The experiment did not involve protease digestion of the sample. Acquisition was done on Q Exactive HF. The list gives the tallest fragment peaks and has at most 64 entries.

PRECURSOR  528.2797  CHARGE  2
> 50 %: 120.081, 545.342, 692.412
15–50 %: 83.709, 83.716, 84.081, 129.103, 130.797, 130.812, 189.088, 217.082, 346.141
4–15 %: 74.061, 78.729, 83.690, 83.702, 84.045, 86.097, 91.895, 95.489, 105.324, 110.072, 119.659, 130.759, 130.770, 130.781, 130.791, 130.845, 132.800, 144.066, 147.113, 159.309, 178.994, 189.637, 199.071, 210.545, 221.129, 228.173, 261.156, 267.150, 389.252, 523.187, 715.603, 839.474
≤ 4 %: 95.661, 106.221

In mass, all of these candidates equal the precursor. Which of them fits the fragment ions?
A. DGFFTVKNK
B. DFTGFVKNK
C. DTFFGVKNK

Answer C: DTFFGVKNK.

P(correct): 99%
Ion assignments: 74.061 = immonium T, 84.081 = immonium K-17, 120.081 = immonium F, 129.103 = y1-18, 147.113 = y1, 189.088 = a2, 199.071 = b2-18, 217.082 = b2, 228.173 = int(VK), 261.156 = y2, 346.141 = b3-18, 389.252 = y3, 545.342 = y5, 692.412 = y6, 839.474 = y7